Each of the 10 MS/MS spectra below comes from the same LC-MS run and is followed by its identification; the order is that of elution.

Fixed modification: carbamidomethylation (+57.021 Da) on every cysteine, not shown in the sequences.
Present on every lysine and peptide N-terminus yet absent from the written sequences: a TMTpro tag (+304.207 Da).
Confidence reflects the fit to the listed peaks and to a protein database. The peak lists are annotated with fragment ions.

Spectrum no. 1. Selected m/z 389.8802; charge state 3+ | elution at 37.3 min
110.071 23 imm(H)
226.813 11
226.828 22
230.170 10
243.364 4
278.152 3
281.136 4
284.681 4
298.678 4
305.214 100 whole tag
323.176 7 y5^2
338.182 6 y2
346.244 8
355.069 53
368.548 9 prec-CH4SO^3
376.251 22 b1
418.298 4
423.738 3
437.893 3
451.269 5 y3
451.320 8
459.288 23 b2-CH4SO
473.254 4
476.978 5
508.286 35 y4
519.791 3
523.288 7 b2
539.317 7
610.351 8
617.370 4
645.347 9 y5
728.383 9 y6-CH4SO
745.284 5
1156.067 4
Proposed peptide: AM[+15.9949]HGLYR, 99%

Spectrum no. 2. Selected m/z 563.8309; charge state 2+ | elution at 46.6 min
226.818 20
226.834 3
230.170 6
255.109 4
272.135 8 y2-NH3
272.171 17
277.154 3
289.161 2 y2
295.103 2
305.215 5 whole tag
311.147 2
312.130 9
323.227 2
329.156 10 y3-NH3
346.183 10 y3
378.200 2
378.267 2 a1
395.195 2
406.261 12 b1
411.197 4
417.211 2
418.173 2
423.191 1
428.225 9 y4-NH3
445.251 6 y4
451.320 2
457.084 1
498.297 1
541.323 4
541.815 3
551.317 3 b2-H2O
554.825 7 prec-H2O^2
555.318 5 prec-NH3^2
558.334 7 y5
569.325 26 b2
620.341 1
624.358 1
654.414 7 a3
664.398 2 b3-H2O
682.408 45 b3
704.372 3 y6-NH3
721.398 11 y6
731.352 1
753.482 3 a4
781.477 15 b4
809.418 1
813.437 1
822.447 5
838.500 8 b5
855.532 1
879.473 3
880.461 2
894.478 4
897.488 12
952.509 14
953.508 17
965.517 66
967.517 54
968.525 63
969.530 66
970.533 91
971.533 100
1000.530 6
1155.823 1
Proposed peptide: TYLVGNR, 99%

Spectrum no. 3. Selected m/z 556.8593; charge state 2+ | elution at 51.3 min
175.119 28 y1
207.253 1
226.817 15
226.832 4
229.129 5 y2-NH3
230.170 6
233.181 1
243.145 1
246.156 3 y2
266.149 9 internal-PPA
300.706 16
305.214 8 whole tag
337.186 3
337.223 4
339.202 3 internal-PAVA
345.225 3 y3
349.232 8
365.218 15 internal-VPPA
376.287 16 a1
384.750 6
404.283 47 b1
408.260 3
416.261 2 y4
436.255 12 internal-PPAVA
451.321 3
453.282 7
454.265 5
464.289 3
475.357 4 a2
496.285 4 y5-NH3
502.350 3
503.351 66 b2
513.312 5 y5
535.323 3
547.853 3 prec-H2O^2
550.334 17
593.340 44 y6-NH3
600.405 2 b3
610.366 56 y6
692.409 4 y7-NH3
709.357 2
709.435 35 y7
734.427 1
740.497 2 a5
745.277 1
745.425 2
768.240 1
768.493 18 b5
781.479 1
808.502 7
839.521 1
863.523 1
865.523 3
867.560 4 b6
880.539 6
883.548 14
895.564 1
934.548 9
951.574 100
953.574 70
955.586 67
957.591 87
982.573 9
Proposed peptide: VVPPAVAR, 99%

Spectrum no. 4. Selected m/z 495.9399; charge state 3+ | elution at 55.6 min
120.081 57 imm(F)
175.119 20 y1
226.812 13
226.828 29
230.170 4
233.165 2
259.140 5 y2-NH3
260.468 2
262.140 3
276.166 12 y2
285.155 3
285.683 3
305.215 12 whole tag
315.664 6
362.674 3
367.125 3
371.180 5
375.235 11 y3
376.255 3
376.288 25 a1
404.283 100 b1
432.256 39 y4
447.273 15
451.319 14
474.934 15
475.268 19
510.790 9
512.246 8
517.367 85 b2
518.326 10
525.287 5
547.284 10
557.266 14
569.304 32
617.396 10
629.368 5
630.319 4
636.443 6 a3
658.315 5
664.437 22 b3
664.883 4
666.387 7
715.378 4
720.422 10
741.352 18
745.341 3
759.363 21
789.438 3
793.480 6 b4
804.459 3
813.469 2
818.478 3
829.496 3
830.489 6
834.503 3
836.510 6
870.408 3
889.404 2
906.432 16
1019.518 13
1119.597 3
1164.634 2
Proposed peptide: VLFEM[+15.9949]NGVTR, 99%

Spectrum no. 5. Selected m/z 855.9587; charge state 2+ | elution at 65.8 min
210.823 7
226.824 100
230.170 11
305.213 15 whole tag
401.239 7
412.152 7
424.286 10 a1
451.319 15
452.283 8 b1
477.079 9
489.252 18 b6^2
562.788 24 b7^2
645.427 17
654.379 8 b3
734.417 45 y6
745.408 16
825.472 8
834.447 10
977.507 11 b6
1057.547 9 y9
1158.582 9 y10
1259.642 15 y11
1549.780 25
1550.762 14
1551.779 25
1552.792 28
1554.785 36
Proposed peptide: FTTHADFVLAER, 90%

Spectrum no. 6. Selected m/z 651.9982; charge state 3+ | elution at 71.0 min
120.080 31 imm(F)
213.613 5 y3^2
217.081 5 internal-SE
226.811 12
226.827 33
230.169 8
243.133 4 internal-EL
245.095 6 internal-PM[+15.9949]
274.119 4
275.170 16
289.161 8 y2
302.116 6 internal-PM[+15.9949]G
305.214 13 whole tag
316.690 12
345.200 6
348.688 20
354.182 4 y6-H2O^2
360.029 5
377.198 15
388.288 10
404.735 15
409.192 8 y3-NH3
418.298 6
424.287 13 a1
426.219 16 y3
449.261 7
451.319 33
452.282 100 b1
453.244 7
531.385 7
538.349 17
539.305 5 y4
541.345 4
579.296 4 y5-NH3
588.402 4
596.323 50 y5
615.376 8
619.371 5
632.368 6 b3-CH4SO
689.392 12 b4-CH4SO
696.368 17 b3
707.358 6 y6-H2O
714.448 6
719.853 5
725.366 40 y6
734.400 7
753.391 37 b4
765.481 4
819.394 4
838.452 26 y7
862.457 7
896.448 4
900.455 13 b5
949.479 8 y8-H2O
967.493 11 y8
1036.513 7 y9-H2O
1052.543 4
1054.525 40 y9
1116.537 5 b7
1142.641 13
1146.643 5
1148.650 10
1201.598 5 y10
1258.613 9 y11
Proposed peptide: FPM[+15.9949]GFSELEGIHNR, 99%

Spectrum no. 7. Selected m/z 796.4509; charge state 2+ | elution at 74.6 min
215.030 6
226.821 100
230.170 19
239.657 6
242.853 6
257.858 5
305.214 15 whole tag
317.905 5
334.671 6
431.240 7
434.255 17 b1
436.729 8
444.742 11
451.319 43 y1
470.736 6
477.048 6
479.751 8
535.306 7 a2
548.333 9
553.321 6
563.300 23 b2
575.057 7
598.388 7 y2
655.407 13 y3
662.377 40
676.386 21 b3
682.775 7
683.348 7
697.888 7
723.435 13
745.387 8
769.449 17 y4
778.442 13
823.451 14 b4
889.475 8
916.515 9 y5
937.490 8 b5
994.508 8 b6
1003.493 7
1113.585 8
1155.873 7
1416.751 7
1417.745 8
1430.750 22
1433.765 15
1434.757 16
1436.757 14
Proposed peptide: EEIFNGFK, 99%

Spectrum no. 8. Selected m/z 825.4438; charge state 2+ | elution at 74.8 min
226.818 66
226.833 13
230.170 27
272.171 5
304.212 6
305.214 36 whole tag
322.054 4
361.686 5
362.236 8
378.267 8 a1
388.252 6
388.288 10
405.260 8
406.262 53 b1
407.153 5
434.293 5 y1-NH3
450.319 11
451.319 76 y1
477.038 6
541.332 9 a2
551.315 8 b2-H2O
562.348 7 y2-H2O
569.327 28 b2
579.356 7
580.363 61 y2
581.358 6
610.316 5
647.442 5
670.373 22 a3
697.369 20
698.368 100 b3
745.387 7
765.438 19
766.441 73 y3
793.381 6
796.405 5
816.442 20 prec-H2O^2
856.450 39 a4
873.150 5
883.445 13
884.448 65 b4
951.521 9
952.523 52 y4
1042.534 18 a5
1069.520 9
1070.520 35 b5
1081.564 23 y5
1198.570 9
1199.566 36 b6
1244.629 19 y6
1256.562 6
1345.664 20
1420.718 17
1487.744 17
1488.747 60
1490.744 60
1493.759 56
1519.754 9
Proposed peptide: TYEWWEK, 99%

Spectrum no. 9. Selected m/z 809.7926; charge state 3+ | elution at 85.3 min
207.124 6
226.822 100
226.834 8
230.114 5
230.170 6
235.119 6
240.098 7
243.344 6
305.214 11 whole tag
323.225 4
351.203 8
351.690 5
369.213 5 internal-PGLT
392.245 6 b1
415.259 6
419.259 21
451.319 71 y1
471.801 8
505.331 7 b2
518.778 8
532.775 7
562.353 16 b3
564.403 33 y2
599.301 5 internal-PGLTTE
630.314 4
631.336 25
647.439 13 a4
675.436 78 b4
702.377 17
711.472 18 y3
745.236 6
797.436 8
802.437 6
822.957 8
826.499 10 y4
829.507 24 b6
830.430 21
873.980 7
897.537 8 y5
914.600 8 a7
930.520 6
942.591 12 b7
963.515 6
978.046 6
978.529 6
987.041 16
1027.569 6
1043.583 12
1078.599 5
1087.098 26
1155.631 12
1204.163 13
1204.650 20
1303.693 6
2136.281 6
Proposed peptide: SLGLPGLTTEQEADFIK, 99%

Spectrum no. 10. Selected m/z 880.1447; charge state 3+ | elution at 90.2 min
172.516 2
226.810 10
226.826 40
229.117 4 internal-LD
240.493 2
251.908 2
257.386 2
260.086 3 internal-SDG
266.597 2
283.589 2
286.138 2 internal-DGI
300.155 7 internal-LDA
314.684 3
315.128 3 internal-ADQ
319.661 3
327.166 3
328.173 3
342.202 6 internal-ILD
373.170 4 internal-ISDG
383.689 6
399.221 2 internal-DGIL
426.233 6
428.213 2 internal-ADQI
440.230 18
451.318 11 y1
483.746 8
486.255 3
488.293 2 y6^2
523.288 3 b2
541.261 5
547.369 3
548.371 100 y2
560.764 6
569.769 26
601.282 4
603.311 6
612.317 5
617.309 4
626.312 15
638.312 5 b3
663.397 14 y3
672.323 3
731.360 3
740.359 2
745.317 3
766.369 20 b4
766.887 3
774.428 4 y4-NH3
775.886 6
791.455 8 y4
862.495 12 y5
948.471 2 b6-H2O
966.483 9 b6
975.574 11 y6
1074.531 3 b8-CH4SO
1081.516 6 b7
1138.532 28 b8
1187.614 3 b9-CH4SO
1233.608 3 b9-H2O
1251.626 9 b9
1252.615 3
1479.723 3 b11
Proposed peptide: M[+15.9949]ADQISDGILDAILAQDPK, 99%

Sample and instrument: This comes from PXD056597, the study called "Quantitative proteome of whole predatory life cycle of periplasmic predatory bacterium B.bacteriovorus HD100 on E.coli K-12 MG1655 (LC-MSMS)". Species: Bdellovibrio bacteriovorus HD100. Recorded for this sample: strain: HD100 and K-12 MG1655; material: cell pellet; genotype: wild type; medium: Ca/HEPES buffer. Digestion was done with trypsin. Instrument for these spectra: Orbitrap Fusion Lumos.